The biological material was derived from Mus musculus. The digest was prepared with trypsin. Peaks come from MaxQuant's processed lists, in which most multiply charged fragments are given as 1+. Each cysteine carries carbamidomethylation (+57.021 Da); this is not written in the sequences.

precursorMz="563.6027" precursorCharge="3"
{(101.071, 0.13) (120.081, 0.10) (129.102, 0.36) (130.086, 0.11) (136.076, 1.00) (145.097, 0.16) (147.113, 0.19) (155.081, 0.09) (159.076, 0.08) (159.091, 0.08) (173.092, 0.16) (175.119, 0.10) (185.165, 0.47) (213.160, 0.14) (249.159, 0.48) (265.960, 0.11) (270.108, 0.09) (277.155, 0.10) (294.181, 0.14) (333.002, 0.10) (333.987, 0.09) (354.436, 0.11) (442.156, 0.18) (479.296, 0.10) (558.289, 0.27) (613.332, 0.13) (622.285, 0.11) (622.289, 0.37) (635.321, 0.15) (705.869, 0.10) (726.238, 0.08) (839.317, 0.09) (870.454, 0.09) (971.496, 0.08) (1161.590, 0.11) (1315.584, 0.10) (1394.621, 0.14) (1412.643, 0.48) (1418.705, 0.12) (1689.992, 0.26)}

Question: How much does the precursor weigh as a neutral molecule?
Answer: Subtract 1.00728 from the m/z and multiply the result by 3: 1687.786 Da.

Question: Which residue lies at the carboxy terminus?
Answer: K = lysine.

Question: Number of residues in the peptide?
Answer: Residues: 15.

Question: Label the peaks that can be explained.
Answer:
| m/z | ion |
|---|---|
| 147.113 | y(1) |
| 294.181 | y(2) |
| 479.296 | y(4) |
| 870.454 | y(7) |
| 971.496 | y(8) |
| 1315.584 | y(12) |
| 1412.643 | y(13) |
| 277.155 | b(2) |
| 129.102 | y(1)-H2O |
| 130.086 | y(1)-NH3 |
| 1394.621 | y(13)-H2O |
| 249.159 | a(2) |
| 155.081 | int(PG) |
| 270.108 | int(PGD) |
| 442.156 | int(PGDGD) |
| 120.081 | imm F |
| 136.076 | imm Y |

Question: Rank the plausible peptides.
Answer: IYPGDGDTNYNGKFK (confidence 99%)

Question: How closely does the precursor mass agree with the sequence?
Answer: Theory gives m/z 563.6020; the error is then +1.2 ppm.

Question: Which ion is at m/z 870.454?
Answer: m/z 870.454 is assigned as y(7), that is, the last 7 residues (NYNGKFK), charge 1+.